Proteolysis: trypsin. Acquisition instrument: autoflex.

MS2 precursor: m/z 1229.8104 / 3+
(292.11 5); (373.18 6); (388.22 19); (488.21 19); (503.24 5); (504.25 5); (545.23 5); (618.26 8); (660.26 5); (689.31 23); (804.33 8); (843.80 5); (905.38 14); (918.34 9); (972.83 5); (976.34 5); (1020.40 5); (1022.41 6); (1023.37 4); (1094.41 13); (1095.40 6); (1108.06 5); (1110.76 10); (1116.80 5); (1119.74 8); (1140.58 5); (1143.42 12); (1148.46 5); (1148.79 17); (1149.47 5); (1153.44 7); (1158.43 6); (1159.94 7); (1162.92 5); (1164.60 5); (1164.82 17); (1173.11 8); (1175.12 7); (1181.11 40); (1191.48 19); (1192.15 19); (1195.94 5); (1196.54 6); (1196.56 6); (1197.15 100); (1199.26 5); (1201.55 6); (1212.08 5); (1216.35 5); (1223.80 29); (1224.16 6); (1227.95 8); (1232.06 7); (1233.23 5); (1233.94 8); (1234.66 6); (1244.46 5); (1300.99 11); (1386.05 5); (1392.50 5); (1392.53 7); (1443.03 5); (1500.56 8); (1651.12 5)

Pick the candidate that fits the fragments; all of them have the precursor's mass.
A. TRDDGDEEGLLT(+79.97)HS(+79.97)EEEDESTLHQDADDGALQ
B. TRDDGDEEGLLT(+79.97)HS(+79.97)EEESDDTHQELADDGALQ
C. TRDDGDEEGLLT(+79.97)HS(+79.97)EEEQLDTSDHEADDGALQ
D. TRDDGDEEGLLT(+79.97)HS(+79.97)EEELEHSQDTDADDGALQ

(D)

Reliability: 95%
Explained peaks:
1197.15 → precursor-H3PO4 3+
1223.80 → precursor-H2O 3+
689.31 → y7
488.21 → b4
388.22 → y4
905.38 → y9
918.34 → b8
804.33 → y8
618.26 → y6
1153.44 → y20 2+
1201.55 → b11
373.18 → b3
1158.43 → b19 2+
1020.40 → y10
843.80 → b14 2+
660.26 → b6
972.83 → b16 2+
503.24 → y5
545.23 → b5
1148.46 → y11